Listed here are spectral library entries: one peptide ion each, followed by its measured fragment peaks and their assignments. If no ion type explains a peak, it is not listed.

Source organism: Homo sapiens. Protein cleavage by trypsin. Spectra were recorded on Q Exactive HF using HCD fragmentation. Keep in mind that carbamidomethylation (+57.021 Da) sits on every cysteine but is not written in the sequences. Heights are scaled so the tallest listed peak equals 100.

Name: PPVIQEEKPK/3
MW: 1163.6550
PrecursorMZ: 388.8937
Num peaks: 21
129.102 100 y1-H2O
130.086 36 y1-NH3
147.113 70 y1
195.113 5 b2
226.155 12 y2-H2O
242.150 19 y4-H2O++
244.165 32 y2
294.181 19 b3
306.671 4 y5-H2O++
310.214 5 internal PVI
356.540 7 y9+++
379.271 5 a4
383.217 8 p-NH3+++
407.265 24 b4
500.235 4 internal IQEE
534.313 11 y9++
612.338 4 y5-H2O
630.345 12 y5
741.381 10 y6-NH3
758.402 6 y6
871.487 11 y7
Certainty: 99%